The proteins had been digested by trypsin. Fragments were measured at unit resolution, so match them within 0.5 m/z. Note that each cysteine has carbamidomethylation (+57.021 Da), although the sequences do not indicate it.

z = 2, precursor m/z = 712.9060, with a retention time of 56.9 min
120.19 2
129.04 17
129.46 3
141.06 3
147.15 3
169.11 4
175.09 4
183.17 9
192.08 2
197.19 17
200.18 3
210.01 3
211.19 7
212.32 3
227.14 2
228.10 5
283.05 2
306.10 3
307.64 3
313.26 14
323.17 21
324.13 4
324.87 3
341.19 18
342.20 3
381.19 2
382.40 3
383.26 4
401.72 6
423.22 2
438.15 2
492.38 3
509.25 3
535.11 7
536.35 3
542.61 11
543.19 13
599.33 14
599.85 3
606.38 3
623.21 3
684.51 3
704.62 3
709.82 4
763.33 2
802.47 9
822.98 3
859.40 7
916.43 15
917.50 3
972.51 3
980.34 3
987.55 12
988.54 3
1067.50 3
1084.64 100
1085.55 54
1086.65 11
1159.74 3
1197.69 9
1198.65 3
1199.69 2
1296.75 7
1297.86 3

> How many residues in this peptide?
14 residues.

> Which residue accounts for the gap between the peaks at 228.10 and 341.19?
Subtraction gives 113.09, which matches the residue mass of leucine or isoleucine (L/I) (113.08).

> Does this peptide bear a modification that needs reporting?
No modification to report.

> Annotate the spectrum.
175.09 y1, 200.18 a2, 210.01 b2-H2O, 211.19 b2-NH3, 228.10 b2, 313.26 a3, 323.17 b3-H2O, 341.19 b3, 401.72 y7++, 438.15 b4, 492.38 b5-NH3, 509.25 b5, 535.11 y4, 543.19 y11++, 599.33 y12++, 606.38 b7-NH3, 623.21 b7, 802.47 y7, 859.40 y8, 916.43 y9, 917.50 y9 iso1, 987.55 y10, 988.54 y10 iso1, 1067.50 y11-NH3, 1084.64 y11, 1085.55 y11 iso1, 1197.69 y12, 1198.65 y12 iso1, 1296.75 y13, 1297.86 y13 iso1

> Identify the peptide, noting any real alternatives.
* KVLPAGGPAVTCVR	0.99

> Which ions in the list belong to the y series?
y1, y4, y7, y8, y9, y10, y11, y12 and y13.